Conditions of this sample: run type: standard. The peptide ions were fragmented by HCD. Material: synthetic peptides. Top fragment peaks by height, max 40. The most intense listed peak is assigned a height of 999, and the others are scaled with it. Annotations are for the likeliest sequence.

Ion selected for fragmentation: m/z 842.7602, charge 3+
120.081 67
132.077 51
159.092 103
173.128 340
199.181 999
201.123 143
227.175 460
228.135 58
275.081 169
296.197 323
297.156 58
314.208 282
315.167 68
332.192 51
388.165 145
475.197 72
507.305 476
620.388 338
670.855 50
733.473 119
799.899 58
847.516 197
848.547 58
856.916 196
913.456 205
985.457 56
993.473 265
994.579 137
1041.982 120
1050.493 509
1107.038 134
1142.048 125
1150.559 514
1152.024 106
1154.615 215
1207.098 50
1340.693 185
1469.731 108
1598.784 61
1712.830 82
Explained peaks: imm F 120.081, imm W 159.092, int. LS-28 173.128, a2 199.181, int. LS 201.123, b2 227.175, int. IN 228.135, int. NC[Carbamidomethyl] 275.081, b3-18 296.197, int. SIN-18 297.156, b3 314.208, int. SIN 315.167, int. INC[Carbamidomethyl] 388.165, int. SINC[Carbamidomethyl] 475.197, y4 507.305, y5 620.388, y10(2+) 670.855, y6 733.473, y12(2+) 799.899, y7 847.516, y13(2+) 856.916, y14(2+) 913.456, y15(2+) 993.473, y8 994.579, y16-17(2+) 1041.982, y16(2+) 1050.493, y17(2+) 1107.038, y18-17(2+) 1142.048, y18(2+) 1150.559, y9 1154.615, y19(2+) 1207.098, y10 1340.693, y11 1469.731, y12 1598.784, y13 1712.830
Hits:
1. LLSINC[Carbamidomethyl]LNEEWC[Carbamidomethyl]FNIIGRFK	very strong
Molecular formula: C114H176N30O31S2 | Error: +1.1 ppm | Share of listed intensity explained: 96% | Observed mass: 2525.259 Da